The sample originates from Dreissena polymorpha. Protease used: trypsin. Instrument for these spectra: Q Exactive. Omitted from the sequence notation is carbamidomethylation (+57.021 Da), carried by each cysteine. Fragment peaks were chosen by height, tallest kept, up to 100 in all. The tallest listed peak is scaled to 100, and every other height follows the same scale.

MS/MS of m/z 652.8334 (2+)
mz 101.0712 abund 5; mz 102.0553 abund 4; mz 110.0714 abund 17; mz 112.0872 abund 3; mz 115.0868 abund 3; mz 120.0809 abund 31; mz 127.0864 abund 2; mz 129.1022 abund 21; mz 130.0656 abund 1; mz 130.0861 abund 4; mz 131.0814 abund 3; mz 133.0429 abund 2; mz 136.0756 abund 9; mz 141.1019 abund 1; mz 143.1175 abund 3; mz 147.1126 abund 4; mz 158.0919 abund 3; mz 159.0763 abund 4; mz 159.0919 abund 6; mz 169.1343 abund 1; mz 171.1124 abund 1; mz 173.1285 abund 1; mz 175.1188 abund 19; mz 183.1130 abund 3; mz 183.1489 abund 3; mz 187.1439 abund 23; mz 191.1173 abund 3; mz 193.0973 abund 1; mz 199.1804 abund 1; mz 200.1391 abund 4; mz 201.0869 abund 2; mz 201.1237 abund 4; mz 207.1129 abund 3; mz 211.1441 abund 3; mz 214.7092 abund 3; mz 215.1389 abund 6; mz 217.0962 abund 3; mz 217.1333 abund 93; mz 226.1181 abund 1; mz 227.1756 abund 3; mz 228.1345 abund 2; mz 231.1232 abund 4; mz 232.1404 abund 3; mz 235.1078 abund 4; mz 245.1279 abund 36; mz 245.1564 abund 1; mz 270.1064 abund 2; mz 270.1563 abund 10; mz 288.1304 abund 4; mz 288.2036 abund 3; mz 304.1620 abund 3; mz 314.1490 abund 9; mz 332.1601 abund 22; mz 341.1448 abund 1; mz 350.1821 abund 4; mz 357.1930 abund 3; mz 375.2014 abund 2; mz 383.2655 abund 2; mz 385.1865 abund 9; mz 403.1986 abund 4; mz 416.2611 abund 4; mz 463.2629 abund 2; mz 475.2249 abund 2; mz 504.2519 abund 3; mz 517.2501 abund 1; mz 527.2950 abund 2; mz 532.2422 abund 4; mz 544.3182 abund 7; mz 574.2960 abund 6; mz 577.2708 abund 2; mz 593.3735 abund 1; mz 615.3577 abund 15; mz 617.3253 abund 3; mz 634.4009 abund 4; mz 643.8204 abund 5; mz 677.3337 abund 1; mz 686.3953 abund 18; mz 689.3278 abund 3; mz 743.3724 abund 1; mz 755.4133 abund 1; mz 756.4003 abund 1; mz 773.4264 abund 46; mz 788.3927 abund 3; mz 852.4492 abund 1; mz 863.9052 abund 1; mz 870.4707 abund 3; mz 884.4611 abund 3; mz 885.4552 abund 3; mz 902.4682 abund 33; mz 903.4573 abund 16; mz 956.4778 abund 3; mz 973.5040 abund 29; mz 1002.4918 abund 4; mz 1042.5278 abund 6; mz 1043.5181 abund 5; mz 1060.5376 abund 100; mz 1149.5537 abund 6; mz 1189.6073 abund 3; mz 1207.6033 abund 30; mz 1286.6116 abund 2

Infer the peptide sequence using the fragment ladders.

The precursor's neutral mass is 1303.652 Da, given m/z 652.8334 and charge 2+.

y series (read from the C-terminus; start 19.018, water plus a proton):
y1 175.1188: +156.1010 = R
y2 288.2036: +113.0848 = L/I
y3 416.2611: +128.0575 = Q
y4 544.3182: +128.0571 = Q
y5 615.3577: +71.0395 = A
y6 686.3953: +71.0376 = A
y7 773.4264: +87.0311 = S
y8 902.4682: +129.0418 = E
y9 973.5040: +71.0358 = A
y10 1060.5376: +87.0336 = S
y11 1207.6033: +147.0657 = F
MH+ minus the last y ion: 97.06 = P

b-ion series, N-terminus onward, starting at 1.007 (a proton):
b2 245.1279: +244.1206 = perhaps F + P, or L/I + M (order unknown)
b3 332.1601: +87.0322 = S
b4 403.1986: +71.0385 = A
b5 532.2422: +129.0436 = E

Spectrum assigned to PFSAESAAQQLR (calc. 1303.652 Da). Caveat: nothing in these steps tells L from I.

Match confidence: very high, 99%
Assigned peaks:
101.0712: immonium Q
102.0553: immonium E
112.0872: immonium R-NH3
120.0809: immonium F
131.0814: int(SA-CO)
158.0919: y1-NH3
159.0763: int(SA)
175.1188: y1
201.0869: int(AE)
207.1129: int(FS-CO)
217.0962: int(FS-H2O)
217.1333: a2
235.1078: int(FS)
245.1279: b2
288.2036: y2
304.1620: a3
314.1490: b3-H2O
332.1601: b3
375.2014: a4
385.1865: b4-H2O
403.1986: b4
416.2611: y3
527.2950: y4-NH3
532.2422: b5
544.3182: y4
615.3577: y5
686.3953: y6
755.4133: y7-H2O
756.4003: y7-NH3
773.4264: y7
884.4611: y8-H2O
902.4682: y8
956.4778: y9-NH3
973.5040: y9
1042.5278: y10-H2O
1043.5181: y10-NH3
1060.5376: y10
1207.6033: y11